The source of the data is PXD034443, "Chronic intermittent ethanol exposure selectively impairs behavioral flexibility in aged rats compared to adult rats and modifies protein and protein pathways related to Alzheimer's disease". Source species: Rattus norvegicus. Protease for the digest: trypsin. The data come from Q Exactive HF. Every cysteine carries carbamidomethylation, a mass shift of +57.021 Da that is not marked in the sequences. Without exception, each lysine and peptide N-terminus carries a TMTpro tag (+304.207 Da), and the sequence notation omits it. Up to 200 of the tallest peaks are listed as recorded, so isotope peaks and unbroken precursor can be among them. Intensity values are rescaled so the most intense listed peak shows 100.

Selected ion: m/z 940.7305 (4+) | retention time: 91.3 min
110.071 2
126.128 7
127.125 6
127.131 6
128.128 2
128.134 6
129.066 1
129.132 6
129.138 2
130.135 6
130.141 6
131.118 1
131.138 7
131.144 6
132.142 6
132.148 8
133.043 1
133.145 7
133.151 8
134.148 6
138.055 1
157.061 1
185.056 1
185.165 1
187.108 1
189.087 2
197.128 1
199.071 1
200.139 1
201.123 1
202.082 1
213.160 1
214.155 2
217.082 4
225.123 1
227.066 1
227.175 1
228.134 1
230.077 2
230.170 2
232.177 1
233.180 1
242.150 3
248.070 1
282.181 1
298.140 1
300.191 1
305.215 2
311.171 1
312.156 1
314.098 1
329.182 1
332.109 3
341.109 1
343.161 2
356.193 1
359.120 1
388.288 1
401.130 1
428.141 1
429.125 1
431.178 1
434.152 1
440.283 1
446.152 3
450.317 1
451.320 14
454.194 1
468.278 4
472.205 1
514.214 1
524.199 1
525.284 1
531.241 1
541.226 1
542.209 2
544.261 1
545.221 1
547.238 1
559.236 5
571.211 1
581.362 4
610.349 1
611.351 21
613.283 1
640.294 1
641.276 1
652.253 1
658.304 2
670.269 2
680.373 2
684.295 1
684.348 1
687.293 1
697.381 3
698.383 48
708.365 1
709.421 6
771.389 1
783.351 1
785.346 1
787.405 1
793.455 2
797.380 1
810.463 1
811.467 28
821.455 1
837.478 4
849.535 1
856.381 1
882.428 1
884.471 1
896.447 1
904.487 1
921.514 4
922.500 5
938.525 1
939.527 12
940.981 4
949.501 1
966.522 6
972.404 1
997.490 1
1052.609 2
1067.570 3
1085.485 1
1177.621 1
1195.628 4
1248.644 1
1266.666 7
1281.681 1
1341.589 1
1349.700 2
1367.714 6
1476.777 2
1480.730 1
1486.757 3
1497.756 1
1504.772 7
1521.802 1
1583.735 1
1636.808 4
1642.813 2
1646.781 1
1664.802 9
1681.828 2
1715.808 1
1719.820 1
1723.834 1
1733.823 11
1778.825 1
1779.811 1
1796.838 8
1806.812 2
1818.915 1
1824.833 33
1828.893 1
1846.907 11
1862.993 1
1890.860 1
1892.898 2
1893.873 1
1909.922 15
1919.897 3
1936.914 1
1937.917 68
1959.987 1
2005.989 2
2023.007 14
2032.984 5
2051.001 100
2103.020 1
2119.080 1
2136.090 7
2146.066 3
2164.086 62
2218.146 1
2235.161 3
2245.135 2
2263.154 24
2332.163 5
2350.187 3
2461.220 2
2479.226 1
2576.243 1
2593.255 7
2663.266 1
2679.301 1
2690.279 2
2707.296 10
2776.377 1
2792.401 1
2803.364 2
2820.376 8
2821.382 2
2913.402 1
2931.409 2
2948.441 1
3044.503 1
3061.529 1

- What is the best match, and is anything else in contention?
  YLQQETQATHCCLLLVSEDNLQLSCK (almost certain, 99%)

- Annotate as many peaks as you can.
  451.320: y(1); 611.351: y(2); 698.383: y(3); 811.467: y(4); 1052.609: y(6); 1281.681: y(8); 1497.756: y(10); 468.278: b(1); 581.362: b(2); 709.421: b(3); 837.478: b(4); 966.522: b(5); 1067.570: b(6); 1195.628: b(7); 1266.666: b(8); 1367.714: b(9); 1504.772: b(10); 1664.802: b(11); 1824.833: b(12); 1937.917: b(13); 2051.001: b(14); 2164.086: b(15); 2263.154: b(16); 2350.187: b(17); 2479.226: b(18); 680.373: y(3)-H2O; 793.455: y(4)-H2O; 921.514: y(5)-H2O; 922.500: y(5)-NH3; 1480.730: y(10)-NH3; 2776.377: y(21)-H2O; 949.501: b(5)-NH3; 1177.621: b(7)-H2O; 1248.644: b(8)-H2O; 1349.700: b(9)-H2O; 1486.757: b(10)-H2O; 1646.781: b(11)-H2O; 1806.812: b(12)-H2O; 1919.897: b(13)-H2O; 2032.984: b(14)-H2O; 2146.066: b(15)-H2O; 2245.135: b(16)-H2O; 2332.163: b(17)-H2O; 2461.220: b(18)-H2O; 2576.243: b(19)-H2O; 2690.279: b(20)-H2O; 2803.364: b(21)-H2O; 2931.409: b(22)-H2O; 3044.503: b(23)-H2O; 440.283: a(1); 938.525: a(5); 1476.777: a(10); 1636.808: a(11); 1796.838: a(12); 1909.922: a(13); 2023.007: a(14); 2136.090: a(15); 2235.161: a(16); 185.165: int LV-CO; 187.108: int VS; 189.087: int SE-CO; 199.071: int SE-H2O; 200.139: int NL-CO; 201.123: int LS; 202.082: int DN-CO; 213.160: int LV; 214.155: int LQ-CO; 217.082: int SE; 227.175: int LL; 228.134: int NL; 230.077: int DN; 242.150: int LQ; 248.070: int SC; 282.181: int LVS-H2O; 300.191: int LVS; 311.171: int QLS-H2O; 314.098: int SED-H2O; 329.182: int QLS; 332.109: int SED; 341.109: int EDN-H2O; 343.161: int DNL; 356.193: int NLQ; 359.120: int EDN; 431.178: int VSED; 434.152: int CCL; 446.152: int SEDN; 472.205: int EDNL; 547.238: int CCLL; 571.211: int HCCL; 110.071: immonium H; 133.043: immonium C(cam); 305.215: cleaved tag; 126.128: tag reporter; 127.125: tag reporter; 127.131: tag reporter; 128.128: tag reporter; 128.134: tag reporter; 129.132: tag reporter; 129.138: tag reporter; 130.135: tag reporter; 130.141: tag reporter; 131.138: tag reporter; 131.144: tag reporter; 132.142: tag reporter; 132.148: tag reporter; 133.145: tag reporter; 133.151: tag reporter; 134.148: tag reporter

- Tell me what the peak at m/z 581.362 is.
  m/z 581.362 is identified as b(2), representing the first 2 residues (YL), charge 1+.

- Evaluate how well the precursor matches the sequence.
  Calc. m/z 940.7305, error +0.1 ppm.

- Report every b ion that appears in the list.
  b1, b2, b3, b4, b5, b6, b7, b8, b9, b10, b11, b12, b13, b14, b15, b16, b17 and b18.